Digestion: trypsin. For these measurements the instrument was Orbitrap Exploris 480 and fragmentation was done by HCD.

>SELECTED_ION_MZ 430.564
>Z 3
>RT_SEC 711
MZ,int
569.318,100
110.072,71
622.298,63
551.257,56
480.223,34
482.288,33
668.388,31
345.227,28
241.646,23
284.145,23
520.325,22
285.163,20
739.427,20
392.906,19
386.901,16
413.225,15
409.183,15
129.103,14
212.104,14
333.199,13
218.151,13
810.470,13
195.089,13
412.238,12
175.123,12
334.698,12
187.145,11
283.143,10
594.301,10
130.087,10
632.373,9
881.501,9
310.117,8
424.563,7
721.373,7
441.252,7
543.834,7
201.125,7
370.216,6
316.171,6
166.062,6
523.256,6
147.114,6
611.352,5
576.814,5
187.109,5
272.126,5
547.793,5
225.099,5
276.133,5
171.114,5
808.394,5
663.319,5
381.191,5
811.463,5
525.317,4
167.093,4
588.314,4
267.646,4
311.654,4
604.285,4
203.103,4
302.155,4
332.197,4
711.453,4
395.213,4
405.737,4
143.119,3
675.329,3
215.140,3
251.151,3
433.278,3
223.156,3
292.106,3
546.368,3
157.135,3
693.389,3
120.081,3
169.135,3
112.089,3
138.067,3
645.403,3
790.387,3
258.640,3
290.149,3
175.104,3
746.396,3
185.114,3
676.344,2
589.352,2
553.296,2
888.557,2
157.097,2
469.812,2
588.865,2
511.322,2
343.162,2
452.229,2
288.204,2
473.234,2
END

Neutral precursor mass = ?
1288.670 Da, i.e. (m/z − 1.00728) × 3.

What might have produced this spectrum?
HGDVAAAVSHGLR
Certainty: 0.99

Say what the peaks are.
Imm-H (110.07), Imm-R-NH3 (112.09), VA-CO internal (143.12), a2 (167.09), VA internal (171.11), VS internal (187.11), b2 (195.09), SH internal (225.10), y4(2+) (241.65), GDV internal (272.13), b6(2+) (276.13), y5(2+) (285.16), y2 (288.20), b3-H2O (292.11), b3 (310.12), b7(2+) (311.65), y6(2+) (334.70), GDVA internal (343.16), y3 (345.23), y7(2+) (370.22), a4 (381.19), y8(2+) (405.74), b4 (409.18), precursor-H2O(3+) (424.56), y9(2+) (441.25), a5 (452.23), b10(2+) (473.23), b5 (480.22), y4 (482.29), b6 (551.26), y5 (569.32), y12(2+) (576.81), a7 (594.30), b7-H2O (604.29), b7 (622.30), y6 (668.39), b8 (721.37), y7 (739.43), b9-H2O (790.39), b9 (808.39), y8 (810.47), y9 (881.50)